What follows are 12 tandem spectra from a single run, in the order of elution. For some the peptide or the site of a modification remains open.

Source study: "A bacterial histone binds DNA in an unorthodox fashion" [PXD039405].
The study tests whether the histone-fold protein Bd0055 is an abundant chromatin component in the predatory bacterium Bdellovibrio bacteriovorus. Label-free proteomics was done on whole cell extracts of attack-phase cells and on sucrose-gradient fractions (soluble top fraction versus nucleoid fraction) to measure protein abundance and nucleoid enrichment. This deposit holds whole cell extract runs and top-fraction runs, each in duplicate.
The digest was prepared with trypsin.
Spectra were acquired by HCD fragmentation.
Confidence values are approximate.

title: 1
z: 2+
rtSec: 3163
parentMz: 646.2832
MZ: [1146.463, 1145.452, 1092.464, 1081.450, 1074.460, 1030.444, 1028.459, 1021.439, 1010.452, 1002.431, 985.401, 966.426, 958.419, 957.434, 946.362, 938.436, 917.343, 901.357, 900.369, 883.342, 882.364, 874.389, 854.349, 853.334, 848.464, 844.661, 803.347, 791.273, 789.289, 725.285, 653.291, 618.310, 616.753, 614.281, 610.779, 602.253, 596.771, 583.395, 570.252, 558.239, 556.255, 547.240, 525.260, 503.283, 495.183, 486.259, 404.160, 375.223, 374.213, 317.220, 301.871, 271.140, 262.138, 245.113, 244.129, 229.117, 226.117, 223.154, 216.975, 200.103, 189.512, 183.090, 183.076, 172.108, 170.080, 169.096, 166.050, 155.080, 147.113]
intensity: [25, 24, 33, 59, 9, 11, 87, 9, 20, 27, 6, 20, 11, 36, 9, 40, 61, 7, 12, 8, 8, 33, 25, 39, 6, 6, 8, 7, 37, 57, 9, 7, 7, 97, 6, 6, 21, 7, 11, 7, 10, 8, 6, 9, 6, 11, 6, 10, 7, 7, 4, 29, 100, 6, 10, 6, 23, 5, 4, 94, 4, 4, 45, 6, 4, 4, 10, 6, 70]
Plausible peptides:
#1 AQAM[Oxidation]AYDQIDK + a sodium ion in place of a proton (+21.982 Da) (site open), 0.90
Protein match: Elongation factor Tu (tuf, Q6MJ00) | Precursor neutral mass: 1290.552 Da
Assigned peaks: 147.11 [y1], 262.14 [y2], 375.22 [y3], 503.28 [y4], 803.35 [y6], 874.39 [y7], 1092.46 [y9], 200.10 [b2], 271.14 [b3], 789.29 [b7], 917.34 [b8], 1145.45 [b10], 244.13 [y2-H2O], 245.11 [y2-NH3], 486.26 [y4-NH3], 957.43 [y8-CH4SO], 1028.46 [y9-CH4SO], 1074.46 [y9-H2O], 602.25 [y10-NH3++], 183.08 [b2-NH3], 725.29 [b7-CH4SO], 966.43 [b9-CH4SO], 1081.45 [b10-CH4SO], 172.11 [a2], 614.28 [parent-CH4SO++], 229.12 [internal ID], 1146.46 [b10 iso1]

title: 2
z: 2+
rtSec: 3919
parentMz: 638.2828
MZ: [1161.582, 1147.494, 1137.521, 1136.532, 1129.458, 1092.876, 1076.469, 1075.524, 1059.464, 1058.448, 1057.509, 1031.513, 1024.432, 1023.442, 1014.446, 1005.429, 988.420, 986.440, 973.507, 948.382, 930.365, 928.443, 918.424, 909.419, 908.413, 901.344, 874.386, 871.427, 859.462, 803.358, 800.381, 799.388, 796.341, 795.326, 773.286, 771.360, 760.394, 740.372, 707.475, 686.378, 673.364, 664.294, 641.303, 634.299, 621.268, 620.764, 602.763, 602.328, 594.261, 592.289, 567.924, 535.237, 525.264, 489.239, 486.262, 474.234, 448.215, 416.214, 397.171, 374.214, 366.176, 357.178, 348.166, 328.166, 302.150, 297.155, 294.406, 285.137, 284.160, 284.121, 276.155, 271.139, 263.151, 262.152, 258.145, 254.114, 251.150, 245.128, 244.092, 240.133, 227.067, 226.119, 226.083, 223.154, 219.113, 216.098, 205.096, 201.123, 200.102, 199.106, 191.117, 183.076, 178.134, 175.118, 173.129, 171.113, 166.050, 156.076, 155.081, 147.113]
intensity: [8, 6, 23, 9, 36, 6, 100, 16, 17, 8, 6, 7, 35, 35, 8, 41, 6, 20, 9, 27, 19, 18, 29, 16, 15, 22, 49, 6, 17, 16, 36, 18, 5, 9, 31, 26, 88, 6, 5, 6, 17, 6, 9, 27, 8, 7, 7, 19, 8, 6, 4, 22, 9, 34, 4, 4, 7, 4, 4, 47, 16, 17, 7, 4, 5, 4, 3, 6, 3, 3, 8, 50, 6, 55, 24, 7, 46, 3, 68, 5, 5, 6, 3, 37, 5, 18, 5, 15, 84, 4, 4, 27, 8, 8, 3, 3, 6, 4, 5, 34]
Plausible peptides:
#1 AQAMAYDQIDK plus a sodium ion in place of a proton (+21.982 Da), site not determined, 0.90
Protein match: Elongation factor Tu (tuf, Q6MJ00) | Precursor neutral mass: 1274.551 Da
Assigned peaks: 147.11 [y1], 803.36 [y6], 874.39 [y7], 1005.43 [y8], 1076.47 [y9], 602.76 [y10++], 200.10 [b2], 271.14 [b3], 773.29 [b7], 901.34 [b8], 1129.46 [b10], 1058.45 [y9-H2O], 183.08 [b2-NH3], 254.11 [b3-NH3], 357.18 [internal QID]

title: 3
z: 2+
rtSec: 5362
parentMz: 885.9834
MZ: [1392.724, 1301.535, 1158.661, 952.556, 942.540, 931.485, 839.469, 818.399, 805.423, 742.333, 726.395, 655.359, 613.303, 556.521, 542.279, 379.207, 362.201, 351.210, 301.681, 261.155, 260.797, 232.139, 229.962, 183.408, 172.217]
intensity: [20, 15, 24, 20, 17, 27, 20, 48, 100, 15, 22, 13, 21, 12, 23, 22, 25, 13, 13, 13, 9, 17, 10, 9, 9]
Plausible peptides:
#1 LGAHYALILGGNEVTNK via the M+1 peak, 0.65
#2 IGAHYALILGGNEVTNK via the M+1 peak, 0.30
The sequence fits with Ile and with Leu.
Precursor neutral mass: 1769.952 Da (M+1 peak)
Assigned peaks for the first candidate: 261.16 [y2], 362.20 [y3], 818.40 [y8], 931.49 [y9], 379.21 [b4], 542.28 [b5], 613.30 [b6], 726.40 [b7], 839.47 [b8], 952.56 [b9], 655.36 [b13++], 351.21 [a4]

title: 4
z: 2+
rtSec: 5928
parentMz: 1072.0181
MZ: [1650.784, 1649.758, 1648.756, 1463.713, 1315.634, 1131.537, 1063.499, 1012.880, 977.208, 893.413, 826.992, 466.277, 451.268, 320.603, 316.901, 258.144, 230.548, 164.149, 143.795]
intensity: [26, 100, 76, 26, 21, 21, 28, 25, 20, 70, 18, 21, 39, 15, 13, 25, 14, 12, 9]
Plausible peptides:
#1 SLGVHGEFGQSAYTAADLYR via the M+1 peak, 0.90
Protein match: Transketolase (B9G79_02120, A0A1Z3N4N1) | Precursor neutral mass: 2142.022 Da (M+1 peak)
Assigned peaks: 451.27 [y3], 1315.63 [y12], 1648.76 [y15], 893.41 [y16++], 258.14 [b3], 1649.76 [y15 iso1]

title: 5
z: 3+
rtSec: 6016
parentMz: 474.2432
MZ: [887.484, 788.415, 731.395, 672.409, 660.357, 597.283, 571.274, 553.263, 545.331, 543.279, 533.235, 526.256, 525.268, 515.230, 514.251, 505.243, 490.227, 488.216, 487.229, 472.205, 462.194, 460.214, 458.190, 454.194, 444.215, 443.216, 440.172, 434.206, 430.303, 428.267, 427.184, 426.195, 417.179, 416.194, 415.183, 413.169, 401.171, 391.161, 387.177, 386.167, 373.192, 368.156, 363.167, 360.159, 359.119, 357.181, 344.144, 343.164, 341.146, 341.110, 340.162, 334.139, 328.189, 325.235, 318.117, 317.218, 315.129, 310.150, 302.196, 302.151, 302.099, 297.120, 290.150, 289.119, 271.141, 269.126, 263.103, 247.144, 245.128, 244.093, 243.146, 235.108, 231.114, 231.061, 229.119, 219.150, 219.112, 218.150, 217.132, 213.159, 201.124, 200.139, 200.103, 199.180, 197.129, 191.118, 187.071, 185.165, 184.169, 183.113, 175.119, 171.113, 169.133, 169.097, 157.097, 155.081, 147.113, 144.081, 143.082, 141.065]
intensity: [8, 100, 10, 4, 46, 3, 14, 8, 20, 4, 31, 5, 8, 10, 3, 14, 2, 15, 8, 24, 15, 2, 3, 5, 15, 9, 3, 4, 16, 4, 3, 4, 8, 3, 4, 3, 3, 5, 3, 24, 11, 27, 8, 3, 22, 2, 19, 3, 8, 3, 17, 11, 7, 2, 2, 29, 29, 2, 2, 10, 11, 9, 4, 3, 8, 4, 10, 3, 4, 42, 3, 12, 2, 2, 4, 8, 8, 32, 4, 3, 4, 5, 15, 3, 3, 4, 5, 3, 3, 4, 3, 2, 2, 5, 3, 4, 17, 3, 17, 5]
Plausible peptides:
#1 AAGADFVGADDLVAK via the M+1 peak, 0.99
Protein match: Large ribosomal subunit protein uL1 (rplA, Q6MJ04) | Precursor neutral mass: 1419.708 Da (M+1 peak)
Assigned peaks: 147.11 [y1], 218.15 [y2], 317.22 [y3], 430.30 [y4], 545.33 [y5], 660.36 [y6], 731.40 [y7], 788.42 [y8], 887.48 [y9], 143.08 [b2], 200.10 [b3], 271.14 [b4], 386.17 [b5], 533.24 [b6], 200.14 [y2-H2O], 201.12 [y2-NH3], 368.16 [b5-H2O], 515.23 [b6-H2O], 243.15 [a4], 505.24 [a6], 157.10 [internal VG], 171.11 [internal VA], 185.17 [internal LV-CO], 187.07 [internal AD], 213.16 [internal LV], 219.15 [internal FV-CO], 229.12 [internal DL], 231.06 [internal DD], 235.11 [internal DF-CO], 244.09 [internal GAD], 247.14 [internal FV], 263.10 [internal DF], 302.10 [internal ADD], 315.13 [internal AGAD], 328.19 [internal DLV], 334.14 [internal ADF], 343.16 [internal VGAD], 344.14 [internal DDL], 359.12 [internal GADD], 391.16 [internal GADF], 415.18 [internal ADDL], 443.22 [internal DDLV]

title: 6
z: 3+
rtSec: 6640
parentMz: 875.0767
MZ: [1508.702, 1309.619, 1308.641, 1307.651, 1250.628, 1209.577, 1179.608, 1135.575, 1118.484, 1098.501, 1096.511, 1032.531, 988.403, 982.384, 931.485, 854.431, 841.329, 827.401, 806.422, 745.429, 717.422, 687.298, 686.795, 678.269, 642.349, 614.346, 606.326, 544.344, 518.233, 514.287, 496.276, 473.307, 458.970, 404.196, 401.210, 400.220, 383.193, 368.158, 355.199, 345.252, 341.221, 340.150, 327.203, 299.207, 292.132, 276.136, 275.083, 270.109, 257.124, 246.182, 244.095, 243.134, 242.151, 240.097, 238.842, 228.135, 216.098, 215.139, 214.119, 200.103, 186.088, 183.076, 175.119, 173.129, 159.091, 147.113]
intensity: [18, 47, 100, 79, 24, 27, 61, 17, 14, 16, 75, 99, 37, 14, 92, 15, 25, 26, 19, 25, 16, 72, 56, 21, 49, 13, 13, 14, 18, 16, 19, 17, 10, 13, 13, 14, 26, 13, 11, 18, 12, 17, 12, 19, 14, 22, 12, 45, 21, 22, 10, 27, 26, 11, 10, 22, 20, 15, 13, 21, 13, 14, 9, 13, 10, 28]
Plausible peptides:
#1 FGAQNC[Carbamidomethyl]YFQAQGAFTGENSAQVVK via the M+1 peak, 0.99
Protein match: Triosephosphate isomerase (tpiA, Q6MP18) | Precursor neutral mass: 2622.208 Da (M+1 peak)
Assigned peaks: 147.11 [y1], 246.18 [y2], 345.25 [y3], 173.13 [y3++], 473.31 [y4], 544.34 [y5], 745.43 [y7], 931.49 [y9], 1032.53 [y10], 1179.61 [y11], 1250.63 [y12], 1307.65 [y13], 1209.58 [y22++], 276.14 [b3], 404.20 [b4], 518.23 [b5], 678.27 [b6], 841.33 [b7], 988.40 [b8], 614.35 [y6-NH3], 257.12 [internal GAQ], 327.20 [internal QVV]

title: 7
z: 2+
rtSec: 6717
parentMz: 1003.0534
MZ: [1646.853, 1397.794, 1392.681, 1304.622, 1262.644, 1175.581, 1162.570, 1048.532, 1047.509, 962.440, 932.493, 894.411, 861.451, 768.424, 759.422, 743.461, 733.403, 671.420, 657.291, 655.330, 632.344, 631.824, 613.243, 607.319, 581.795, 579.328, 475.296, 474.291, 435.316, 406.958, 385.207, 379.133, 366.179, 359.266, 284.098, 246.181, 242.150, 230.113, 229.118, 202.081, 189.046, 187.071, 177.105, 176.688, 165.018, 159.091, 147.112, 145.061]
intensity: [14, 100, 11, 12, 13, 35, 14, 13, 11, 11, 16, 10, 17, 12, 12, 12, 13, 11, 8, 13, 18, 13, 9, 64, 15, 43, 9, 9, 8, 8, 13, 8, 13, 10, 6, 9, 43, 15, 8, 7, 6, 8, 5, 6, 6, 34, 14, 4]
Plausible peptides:
#1 LQVEHPVTEEVLGVDLVK via the M+1 peak, 0.90
Precursor neutral mass: 2004.092 Da (M+1 peak)
Assigned peaks: 147.11 [y1], 246.18 [y2], 359.27 [y3], 474.29 [y4], 743.46 [y7], 1397.79 [y13], 242.15 [b2], 607.32 [b5], 1162.57 [b10], 581.80 [b10++], 1646.85 [y15-NH3], 229.12 [internal VE], 366.18 [internal VEH], 385.21 [internal LGVD], 655.33 [internal PVTEEV]

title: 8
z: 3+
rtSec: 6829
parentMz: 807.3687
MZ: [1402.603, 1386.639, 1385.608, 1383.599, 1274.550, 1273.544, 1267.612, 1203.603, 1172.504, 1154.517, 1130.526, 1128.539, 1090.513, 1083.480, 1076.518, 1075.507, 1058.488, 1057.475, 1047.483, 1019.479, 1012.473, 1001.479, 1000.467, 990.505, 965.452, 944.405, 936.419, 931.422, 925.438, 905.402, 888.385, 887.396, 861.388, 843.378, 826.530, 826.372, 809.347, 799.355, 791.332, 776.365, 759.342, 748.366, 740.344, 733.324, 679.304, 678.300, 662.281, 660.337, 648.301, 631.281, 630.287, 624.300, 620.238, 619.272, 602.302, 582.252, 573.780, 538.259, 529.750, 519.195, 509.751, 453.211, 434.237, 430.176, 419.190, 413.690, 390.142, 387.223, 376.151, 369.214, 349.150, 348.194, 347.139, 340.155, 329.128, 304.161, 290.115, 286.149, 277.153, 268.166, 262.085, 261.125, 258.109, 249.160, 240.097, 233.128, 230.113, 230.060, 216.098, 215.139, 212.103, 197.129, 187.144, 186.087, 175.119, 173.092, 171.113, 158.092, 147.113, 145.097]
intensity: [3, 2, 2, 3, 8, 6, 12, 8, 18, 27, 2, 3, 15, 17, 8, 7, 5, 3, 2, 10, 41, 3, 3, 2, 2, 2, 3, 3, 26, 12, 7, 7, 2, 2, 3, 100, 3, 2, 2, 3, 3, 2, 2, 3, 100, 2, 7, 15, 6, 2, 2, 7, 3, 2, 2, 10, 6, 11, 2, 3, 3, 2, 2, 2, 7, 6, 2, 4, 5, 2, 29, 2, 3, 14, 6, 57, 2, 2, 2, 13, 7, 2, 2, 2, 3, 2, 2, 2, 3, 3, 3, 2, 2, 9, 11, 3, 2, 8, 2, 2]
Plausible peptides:
#1 ATITNM[Oxidation]GAELGATC[Carbamidomethyl]SVFPYDER via the M+1 peak, 0.99
Precursor neutral mass: 2419.084 Da (M+1 peak)
Assigned peaks: 175.12 [y1], 304.16 [y2], 419.19 [y3], 582.25 [y4], 679.30 [y5], 340.16 [y5++], 826.37 [y6], 413.69 [y6++], 925.44 [y7], 1012.47 [y8], 1172.50 [y9], 1273.54 [y10], 173.09 [b2], 387.22 [b4], 648.30 [b6], 776.37 [b8], 905.40 [b9], 1075.51 [b11], 158.09 [y1-NH3], 286.15 [y2-H2O], 662.28 [y5-NH3], 809.35 [y6-NH3], 1383.60 [y12-H2O], 268.17 [b3-H2O], 369.21 [b4-H2O], 630.29 [b6-H2O], 631.28 [b6-NH3], 887.40 [b9-H2O], 1000.47 [b10-H2O], 1058.49 [b11-NH3], 1128.54 [b12-H2O], 145.10 [a2], 748.37 [a8], 171.11 [internal LG], 187.14 [internal TI-CO], 197.13 [internal TI-H2O], 212.10 [internal GAT-H2O], 215.14 [internal TI], 216.10 [internal TN], 230.11 [internal GAT], 233.13 [internal PY-CO], 240.10 [internal GAE-H2O], 258.11 [internal GAE], 261.13 [internal PY], 262.09 [internal NM[Oxidation]], 329.13 [internal C[Carbamidomethyl]SV-H2O], 347.14 [internal C[Carbamidomethyl]SV], 376.15 [internal PYD], 390.14 [internal NM[Oxidation]GA], 1001.48 [b10-H2O iso1], 1076.52 [b11 iso1], 1274.55 [y10 iso1]

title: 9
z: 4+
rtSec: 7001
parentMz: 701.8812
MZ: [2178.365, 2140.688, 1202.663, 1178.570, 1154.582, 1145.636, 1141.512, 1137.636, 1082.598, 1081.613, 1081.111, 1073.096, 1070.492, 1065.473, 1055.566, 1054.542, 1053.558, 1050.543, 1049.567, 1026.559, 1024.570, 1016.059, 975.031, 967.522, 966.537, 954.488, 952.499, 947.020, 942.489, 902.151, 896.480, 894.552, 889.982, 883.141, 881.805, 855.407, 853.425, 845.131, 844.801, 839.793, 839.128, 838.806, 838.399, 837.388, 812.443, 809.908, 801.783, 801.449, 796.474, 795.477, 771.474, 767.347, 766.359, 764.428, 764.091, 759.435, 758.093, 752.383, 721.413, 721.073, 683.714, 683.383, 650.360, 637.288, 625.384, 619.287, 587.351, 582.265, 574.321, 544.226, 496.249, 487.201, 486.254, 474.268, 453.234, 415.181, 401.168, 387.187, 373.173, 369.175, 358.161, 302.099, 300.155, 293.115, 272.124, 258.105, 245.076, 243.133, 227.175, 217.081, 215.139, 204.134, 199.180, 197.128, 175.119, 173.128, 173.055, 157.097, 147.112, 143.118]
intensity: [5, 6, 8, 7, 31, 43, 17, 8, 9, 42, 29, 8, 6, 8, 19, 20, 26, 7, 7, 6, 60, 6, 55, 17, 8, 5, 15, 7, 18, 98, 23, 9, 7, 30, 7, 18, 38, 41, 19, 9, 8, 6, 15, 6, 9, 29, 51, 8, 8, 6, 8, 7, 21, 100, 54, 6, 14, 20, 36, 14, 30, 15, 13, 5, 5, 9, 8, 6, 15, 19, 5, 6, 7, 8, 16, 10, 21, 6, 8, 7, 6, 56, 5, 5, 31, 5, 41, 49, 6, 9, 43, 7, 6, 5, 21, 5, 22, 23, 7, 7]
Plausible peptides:
#1 VGDEIEIIGIRPTQKTTVTGIEMFR via the M+1 peak, 0.99
Protein match: Elongation factor Tu (tuf, A0A150WGC6) | Precursor neutral mass: 2803.496 Da (M+1 peak)
Assigned peaks: 175.12 [y1], 453.23 [y3], 582.27 [y4], 752.38 [y6], 853.43 [y7], 952.50 [y8], 1154.58 [y10], 1024.57 [y18++], 683.38 [y18+++], 1081.11 [y19++], 721.07 [y19+++], 1145.64 [y20++], 764.09 [y20+++], 801.78 [y21+++], 844.80 [y22+++], 883.14 [y23+++], 902.15 [y24+++], 157.10 [b2], 272.12 [b3], 401.17 [b4], 1026.56 [b19++], 1016.06 [y18-NH3++], 496.25 [b5-H2O], 967.52 [b18-NH3++], 373.17 [a4], 300.16 [internal GIE], 302.10 [internal GDE], 358.16 [internal DEI], 415.18 [internal GDEI], 487.20 [internal DEIE], 683.71 [y18+++ iso1], 721.41 [y19+++ iso1], 764.43 [y20+++ iso1], 845.13 [y22+++ iso1], 1081.61 [y19++ iso1]

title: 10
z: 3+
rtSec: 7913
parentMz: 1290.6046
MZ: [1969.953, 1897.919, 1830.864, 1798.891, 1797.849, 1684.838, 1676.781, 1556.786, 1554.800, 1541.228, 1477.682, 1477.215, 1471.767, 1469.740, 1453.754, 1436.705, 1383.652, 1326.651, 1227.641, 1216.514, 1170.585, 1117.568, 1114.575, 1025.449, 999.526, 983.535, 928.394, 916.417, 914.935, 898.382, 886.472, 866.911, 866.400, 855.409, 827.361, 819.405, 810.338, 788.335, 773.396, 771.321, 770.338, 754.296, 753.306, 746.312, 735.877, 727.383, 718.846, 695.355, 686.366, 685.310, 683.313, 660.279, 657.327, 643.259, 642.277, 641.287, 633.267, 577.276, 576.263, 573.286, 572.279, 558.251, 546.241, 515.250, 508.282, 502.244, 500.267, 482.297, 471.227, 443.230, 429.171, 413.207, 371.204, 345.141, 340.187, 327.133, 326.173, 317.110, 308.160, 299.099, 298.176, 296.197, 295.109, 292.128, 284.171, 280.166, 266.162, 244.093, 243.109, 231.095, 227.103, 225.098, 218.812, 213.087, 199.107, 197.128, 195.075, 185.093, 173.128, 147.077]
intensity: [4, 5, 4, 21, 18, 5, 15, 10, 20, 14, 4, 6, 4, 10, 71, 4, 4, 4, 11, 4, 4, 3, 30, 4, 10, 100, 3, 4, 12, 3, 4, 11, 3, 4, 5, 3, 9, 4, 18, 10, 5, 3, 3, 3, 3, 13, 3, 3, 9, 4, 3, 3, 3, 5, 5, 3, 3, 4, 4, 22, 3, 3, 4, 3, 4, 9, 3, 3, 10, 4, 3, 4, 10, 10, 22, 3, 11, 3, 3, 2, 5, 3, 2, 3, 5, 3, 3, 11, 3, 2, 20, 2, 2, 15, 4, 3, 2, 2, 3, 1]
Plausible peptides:
#1 ETLSDNQGAGDQGLM[Oxidation]FGYAVNETPELMPLSIAMSHK via the M+2 peak, 0.50
#2 ETLSDNQGAGDQGLM[Oxidation]FGYAVN[Deamidated]ETPELMPLSIAMSHK via the M+1 peak, 0.45
Either deamidation, or the instrument picked a heavier isotope.
Protein match: S-adenosylmethionine synthase (metK, Q6MPK2) | Precursor neutral mass: 3868.792 Da (M+2 peak)
Assigned peaks for the first candidate: 284.17 [y2], 371.20 [y3], 502.24 [y4], 573.29 [y5], 686.37 [y6], 773.40 [y7], 886.47 [y8], 983.54 [y9], 1114.58 [y10], 1227.64 [y11], 1453.75 [y13], 727.38 [y13++], 1554.80 [y14], 1326.65 [y24++], 231.10 [b2], 546.24 [b5], 660.28 [b6], 788.34 [b7], 1216.51 [b12], 266.16 [y2-H2O], 243.11 [y4-NH3++], 213.09 [b2-H2O], 326.17 [b3-H2O], 413.21 [b4-H2O], 642.28 [b6-H2O], 643.26 [b6-NH3], 770.34 [b7-H2O], 771.32 [b7-NH3], 827.36 [b8-H2O], 898.38 [b9-H2O], 199.11 [internal TP], 225.10 [internal SH], 227.10 [internal PE], 244.09 [internal DQ], 280.17 [internal PLS-H2O], 292.13 [internal GYA], 295.11 [internal M[Oxidation]F], 298.18 [internal PLS], 299.10 [internal SDN-H2O], 317.11 [internal SDN], 340.19 [internal PEL], 345.14 [internal NET], 471.23 [internal PELM], 482.30 [internal PLSIA]

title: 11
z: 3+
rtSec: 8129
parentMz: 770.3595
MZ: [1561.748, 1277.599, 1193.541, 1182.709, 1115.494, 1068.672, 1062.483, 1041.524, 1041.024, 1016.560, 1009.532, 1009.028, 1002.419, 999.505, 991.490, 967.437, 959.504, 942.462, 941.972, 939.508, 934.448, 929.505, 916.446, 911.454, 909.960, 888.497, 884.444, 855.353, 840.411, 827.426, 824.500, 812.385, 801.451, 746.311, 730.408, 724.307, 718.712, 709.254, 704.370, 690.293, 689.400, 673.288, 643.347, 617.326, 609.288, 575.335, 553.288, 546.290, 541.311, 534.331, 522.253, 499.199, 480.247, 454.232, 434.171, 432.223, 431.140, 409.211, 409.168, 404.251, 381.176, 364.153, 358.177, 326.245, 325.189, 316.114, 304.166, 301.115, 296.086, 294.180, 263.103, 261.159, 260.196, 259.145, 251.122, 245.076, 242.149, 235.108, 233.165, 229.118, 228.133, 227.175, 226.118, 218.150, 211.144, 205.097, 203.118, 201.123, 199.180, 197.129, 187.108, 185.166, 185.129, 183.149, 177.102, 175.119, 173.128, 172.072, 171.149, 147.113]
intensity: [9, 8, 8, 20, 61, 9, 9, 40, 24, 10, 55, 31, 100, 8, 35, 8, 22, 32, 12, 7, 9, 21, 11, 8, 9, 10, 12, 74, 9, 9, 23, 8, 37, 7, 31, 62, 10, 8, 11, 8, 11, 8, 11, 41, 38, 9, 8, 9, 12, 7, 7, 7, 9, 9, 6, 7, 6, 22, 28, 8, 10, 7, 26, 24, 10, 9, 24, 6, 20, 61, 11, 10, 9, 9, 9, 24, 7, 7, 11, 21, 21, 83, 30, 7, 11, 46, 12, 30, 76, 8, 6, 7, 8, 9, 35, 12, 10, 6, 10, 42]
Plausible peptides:
#1 GFVQGNFDQSLLFMDEADFK via the M+1 peak, 0.98
Protein match: uroporphyrinogen decarboxylase (hemE, Q6MHT6) | Precursor neutral mass: 2308.057 Da (M+1 peak)
Assigned peaks: 147.11 [y1], 294.18 [y2], 409.21 [y3], 480.25 [y4], 609.29 [y5], 724.31 [y6], 855.35 [y7], 1002.42 [y8], 1115.49 [y9], 205.10 [b2], 304.17 [b3], 432.22 [b4], 1193.54 [b11], 1062.48 [b10-H2O], 177.10 [a2], 316.11 [internal DEA], 431.14 [internal DEAD]

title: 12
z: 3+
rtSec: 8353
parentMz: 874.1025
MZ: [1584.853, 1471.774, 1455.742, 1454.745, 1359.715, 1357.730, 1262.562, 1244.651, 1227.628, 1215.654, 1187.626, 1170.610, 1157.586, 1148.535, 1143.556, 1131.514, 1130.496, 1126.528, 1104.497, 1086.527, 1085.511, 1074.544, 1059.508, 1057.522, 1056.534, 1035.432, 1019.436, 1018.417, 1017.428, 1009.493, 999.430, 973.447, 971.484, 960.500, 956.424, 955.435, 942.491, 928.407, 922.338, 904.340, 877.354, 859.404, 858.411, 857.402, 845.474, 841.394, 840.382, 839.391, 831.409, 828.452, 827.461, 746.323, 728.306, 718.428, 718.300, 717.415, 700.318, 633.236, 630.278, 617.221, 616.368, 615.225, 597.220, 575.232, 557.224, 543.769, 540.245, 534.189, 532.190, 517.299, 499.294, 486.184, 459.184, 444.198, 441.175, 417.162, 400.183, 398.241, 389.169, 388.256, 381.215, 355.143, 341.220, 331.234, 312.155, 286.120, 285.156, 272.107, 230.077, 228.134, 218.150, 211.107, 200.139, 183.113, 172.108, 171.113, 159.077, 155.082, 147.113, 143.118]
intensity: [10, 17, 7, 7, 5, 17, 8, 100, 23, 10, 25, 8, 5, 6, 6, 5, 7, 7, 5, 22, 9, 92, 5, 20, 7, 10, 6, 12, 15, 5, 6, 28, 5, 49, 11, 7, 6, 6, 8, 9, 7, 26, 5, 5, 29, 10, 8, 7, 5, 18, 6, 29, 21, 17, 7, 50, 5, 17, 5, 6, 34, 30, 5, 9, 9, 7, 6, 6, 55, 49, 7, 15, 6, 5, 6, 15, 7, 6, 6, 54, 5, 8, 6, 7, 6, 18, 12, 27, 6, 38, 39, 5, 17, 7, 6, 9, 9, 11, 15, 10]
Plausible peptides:
#1 ASMPGMMDTILNLGLNDQTVEGLAK via the M+1 peak, 0.99
Precursor neutral mass: 2619.286 Da (M+1 peak)
Assigned peaks: 147.11 [y1], 218.15 [y2], 331.23 [y3], 388.26 [y4], 517.30 [y5], 616.37 [y6], 717.42 [y7], 845.47 [y8], 960.50 [y9], 1074.54 [y10], 1187.63 [y11], 1244.65 [y12], 1357.73 [y13], 1471.77 [y14], 1584.85 [y15], 159.08 [b2], 575.23 [b6], 1035.43 [b10], 1262.56 [b12], 200.14 [y2-H2O], 827.46 [y8-H2O], 828.45 [y8-NH3], 942.49 [y9-H2O], 1056.53 [y10-H2O], 1057.52 [y10-NH3], 1170.61 [y11-NH3], 1227.63 [y12-NH3], 1454.75 [y14-NH3], 272.11 [b3-H2O], 557.22 [b6-H2O], 904.34 [b9-H2O], 1017.43 [b10-H2O], 1130.50 [b11-H2O], 143.12 [internal LG-CO], 155.08 [internal PG], 171.11 [internal LG], 228.13 [internal LN], 230.08 [internal ND], 285.16 [internal NLG], 286.12 [internal MPG], 341.22 [internal ILN], 398.24 [internal LNLG], 400.18 [internal GLND], 417.16 [internal MPGM], 459.18 [internal NDQT], 532.19 [internal PGMMD], 633.24 [internal PGMMDT], 1455.74 [y14-NH3 iso1]